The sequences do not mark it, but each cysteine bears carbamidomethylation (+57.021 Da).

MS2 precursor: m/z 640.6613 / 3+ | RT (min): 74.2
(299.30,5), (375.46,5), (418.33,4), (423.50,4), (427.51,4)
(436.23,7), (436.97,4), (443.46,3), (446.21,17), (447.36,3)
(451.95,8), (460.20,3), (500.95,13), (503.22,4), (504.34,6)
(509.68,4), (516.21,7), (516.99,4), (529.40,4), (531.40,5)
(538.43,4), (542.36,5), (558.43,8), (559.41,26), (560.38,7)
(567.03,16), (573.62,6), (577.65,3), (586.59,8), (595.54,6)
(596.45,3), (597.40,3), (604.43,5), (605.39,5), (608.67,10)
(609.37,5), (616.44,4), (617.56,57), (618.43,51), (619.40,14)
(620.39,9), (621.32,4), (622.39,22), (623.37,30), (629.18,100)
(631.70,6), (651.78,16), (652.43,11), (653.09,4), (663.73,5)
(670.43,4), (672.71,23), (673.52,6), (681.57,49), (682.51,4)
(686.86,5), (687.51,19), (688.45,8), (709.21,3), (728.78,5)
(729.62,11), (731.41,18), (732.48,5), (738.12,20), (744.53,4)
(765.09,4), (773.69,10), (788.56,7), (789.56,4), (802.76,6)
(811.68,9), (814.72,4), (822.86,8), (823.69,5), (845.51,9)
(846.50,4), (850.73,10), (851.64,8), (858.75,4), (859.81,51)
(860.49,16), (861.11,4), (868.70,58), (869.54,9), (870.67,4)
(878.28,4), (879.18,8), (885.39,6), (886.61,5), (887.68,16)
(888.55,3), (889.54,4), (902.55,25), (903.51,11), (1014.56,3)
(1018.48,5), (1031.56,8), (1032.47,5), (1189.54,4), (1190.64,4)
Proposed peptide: AINFIQTTEGNLNEVEK - confident
Modified residues: none | Formula: C83H134N22O30 | Monoisotopic mass: 1918.9636 Da | Explained intensity: 50% | Backbone bonds with an ion: 14 of 16 | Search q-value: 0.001 | From protein: Flagellar filament 41 kDa core protein (fla, P11089) | Position in protein: 69-85 | Species: Borreliella burgdorferi
Fragment matches: 299.30 = b3, 446.21 = b4, 447.36 = b4 isotope, 451.95 = y8^2+, 500.95 = b9-18^2+, 504.34 = y4, 542.36 = b5-17, 559.41 = b5, 560.38 = b5 isotope, 567.03 = y10^2+, 586.59 = b11-18^2+, 617.56 = y11^2+, 618.43 = y5, 619.40 = y5 isotope, 651.78 = b12^2+, 670.43 = b6-17, 681.57 = y12^2+, 687.51 = b6, 688.45 = b6 isotope, 731.41 = y6, 732.48 = y6 isotope, 738.12 = y13^2+, 773.69 = b14^2+, 788.56 = b7, 789.56 = b7 isotope, 811.68 = y14^2+, 845.51 = y7, 846.50 = y7 isotope, 868.70 = y15^2+, 887.68 = b16^2+, 889.54 = b8, 902.55 = y8, 903.51 = y8 isotope, 1031.56 = y9, 1032.47 = y9 isotope

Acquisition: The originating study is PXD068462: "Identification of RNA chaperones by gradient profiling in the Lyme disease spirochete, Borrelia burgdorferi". The biological source of the sample is Borreliella burgdorferi. The sample: run type: fraction series; strain: B31-5A4; material: cell lysate; medium: BSK-II medium; extract: glycerol gradient 10-40% fraction; fraction: fraction 5. The enzyme used for digestion was trypsin. MS2 spectra: CID, acquired on LTQ Orbitrap Velos. Fragment m/z values are accurate only to about 0.5.